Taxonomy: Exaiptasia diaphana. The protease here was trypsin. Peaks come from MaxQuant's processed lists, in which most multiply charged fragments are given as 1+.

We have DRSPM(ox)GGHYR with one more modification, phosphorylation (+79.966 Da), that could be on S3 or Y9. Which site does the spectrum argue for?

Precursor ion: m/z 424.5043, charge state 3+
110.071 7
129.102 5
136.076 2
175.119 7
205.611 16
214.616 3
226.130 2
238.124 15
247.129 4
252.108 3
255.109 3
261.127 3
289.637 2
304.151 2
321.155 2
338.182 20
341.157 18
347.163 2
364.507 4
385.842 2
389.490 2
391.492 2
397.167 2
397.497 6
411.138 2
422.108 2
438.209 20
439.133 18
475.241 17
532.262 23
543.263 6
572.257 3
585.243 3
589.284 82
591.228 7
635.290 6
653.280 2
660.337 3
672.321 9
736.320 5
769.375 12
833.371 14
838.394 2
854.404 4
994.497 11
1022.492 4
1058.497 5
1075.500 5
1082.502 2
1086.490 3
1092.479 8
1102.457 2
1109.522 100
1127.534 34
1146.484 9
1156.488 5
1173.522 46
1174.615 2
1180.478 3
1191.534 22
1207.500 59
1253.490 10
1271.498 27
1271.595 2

Site assignment: S3 (DRS(ph)PM(ox)GGHYR). There is a fit between y2 at 338.182, y4 at 532.262 and y5 at 589.284 and S3, and none between y2 at 338.182, y4 at 532.262 and y5 at 589.284 and Y9.

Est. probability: 99%
Matched peaks: {"imm. H": 110.071, "imm. Y": 136.076, "y1": 175.119, "y3++": 238.124, "GGH internal": 252.108, "b2-NH3": 255.109, "y2-NH3": 321.155, "y2": 338.182, "b3-H3PO4": 341.157, "a3": 411.138, "b3-NH3": 422.108, "b4-H3PO4": 438.209, "b3": 439.133, "y3": 475.241, "y4": 532.262, "y5-NH3": 572.257, "b5-H3PO4": 585.243, "y5": 589.284, "y6-CH4SO": 672.321, "y6": 736.320, "y7-CH4SO": 769.375, "y7": 833.371, "y9-H3PO4": 1058.497, "y9-CH4SO": 1092.479, "prec": 1271.498}